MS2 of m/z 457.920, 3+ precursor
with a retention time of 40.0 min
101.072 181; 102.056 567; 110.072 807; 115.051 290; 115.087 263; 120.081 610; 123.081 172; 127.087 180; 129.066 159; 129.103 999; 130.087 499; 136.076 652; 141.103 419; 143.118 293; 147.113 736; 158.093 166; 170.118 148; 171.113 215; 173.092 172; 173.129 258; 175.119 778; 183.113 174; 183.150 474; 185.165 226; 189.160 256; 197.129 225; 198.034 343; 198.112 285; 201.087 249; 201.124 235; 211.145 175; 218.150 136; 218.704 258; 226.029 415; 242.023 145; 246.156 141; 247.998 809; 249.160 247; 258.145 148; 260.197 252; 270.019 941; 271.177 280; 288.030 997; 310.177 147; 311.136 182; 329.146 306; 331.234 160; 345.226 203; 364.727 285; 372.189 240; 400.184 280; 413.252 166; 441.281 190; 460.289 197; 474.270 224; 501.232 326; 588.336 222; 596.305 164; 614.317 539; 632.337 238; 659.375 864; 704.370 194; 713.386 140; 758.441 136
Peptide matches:
#1 K(+114.04)EELVAEQAIK [0.90]
#2 K(+114.04)EELVAEQALK [0.05]
The sequence fits with Ile and with Leu.
Modified residues: a diglycine remnant of ubiquitin on K1
Theoretical neutral mass: 1370.7405 Da
Cleavages seen: 8 of 10
Neutral mass: 1370.738 Da
Order not fixed by the main ion series: K1-E2, E7-Q8
Fragment matches, taking the likeliest candidate: 147.11 = y1 +K; 260.20 = y2 +I; 331.23 = y3 +A; 588.34 = y5 +EQ; 659.38 = y6 +A; 758.44 = y7 +V; 372.19 = b2 +K(+114.04)E; 501.23 = b3 +E; 614.32 = b4 +L; 713.39 = b5 +V; 129.10 = y1-18; 130.09 = y1-17; 441.28 = y4-18; 596.31 = b4-18; 311.14 = internal AEQ-18; 329.15 = internal AEQ; 400.18 = internal AEQA; 101.07 = imm(Q); 102.06 = imm(E)

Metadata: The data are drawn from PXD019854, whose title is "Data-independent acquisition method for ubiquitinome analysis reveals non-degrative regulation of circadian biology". Biological source: Homo sapiens. Recorded for this sample: strain: U2OS; material: cells; treatment: MG132 (proteasome inhibitor); dose: 10 µM; time: 4 h; medium: DMEM with 10% fetal bovine serum; extract: diGly (K-ε-GG) antibody enrichment; fraction: pool P1. Protease for the digest: trypsin. Recorded with HCD fragmentation (instrument: Q Exactive).